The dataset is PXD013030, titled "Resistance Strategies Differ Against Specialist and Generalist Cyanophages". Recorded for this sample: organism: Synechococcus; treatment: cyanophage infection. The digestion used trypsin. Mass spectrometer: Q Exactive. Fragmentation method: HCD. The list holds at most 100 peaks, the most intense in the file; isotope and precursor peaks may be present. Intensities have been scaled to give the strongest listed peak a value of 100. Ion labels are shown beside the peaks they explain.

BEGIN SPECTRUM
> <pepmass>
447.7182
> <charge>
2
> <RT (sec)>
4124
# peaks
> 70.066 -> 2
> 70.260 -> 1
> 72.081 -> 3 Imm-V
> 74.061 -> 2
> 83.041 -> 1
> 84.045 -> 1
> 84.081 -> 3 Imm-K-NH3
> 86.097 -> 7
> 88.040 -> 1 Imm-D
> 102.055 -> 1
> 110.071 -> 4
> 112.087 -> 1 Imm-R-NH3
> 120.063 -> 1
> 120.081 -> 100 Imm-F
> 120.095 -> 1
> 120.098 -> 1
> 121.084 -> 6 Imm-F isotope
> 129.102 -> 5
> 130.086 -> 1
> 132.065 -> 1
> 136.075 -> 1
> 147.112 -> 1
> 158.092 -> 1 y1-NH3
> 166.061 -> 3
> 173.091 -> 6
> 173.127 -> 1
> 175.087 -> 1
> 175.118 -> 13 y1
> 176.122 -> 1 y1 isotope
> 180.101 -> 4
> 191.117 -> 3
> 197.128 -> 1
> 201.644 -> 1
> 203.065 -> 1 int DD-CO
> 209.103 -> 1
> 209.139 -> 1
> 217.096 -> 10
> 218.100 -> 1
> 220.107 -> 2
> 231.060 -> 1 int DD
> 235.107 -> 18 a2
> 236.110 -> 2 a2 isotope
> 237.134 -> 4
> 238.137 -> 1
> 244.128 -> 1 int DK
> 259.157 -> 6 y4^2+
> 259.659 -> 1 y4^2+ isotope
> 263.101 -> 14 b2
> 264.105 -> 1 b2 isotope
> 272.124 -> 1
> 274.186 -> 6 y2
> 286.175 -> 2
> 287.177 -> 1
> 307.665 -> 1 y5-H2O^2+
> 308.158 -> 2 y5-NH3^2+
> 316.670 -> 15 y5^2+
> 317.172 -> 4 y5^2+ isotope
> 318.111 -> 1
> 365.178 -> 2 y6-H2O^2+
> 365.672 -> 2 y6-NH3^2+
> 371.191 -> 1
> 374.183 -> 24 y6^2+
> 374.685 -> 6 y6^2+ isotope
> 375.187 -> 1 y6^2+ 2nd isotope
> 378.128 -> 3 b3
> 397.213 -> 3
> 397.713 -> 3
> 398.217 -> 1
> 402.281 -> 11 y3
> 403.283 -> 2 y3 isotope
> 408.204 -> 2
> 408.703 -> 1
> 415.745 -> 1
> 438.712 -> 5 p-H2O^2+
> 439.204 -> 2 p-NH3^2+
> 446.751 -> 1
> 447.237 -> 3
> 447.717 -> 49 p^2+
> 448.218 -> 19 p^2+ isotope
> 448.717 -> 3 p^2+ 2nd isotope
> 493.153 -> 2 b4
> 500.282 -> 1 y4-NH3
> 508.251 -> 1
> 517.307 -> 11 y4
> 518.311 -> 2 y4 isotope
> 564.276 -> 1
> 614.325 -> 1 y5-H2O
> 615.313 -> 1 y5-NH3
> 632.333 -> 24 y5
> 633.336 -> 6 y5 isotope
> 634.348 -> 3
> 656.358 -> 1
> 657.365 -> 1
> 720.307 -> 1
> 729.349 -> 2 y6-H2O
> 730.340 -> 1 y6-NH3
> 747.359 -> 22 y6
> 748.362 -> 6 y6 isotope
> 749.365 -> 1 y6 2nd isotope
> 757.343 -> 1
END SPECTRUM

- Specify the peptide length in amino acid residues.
  Its length is 7 residues.

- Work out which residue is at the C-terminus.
  Arginine [R].

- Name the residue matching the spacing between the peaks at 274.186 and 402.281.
  The residue mass of lysine (K) is 128.095, which matches the gap of 128.095.

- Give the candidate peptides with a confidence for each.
  FDDDKVR
How sure: 99%
Competing matches: none close

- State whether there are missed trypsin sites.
  1, C-terminal to K5.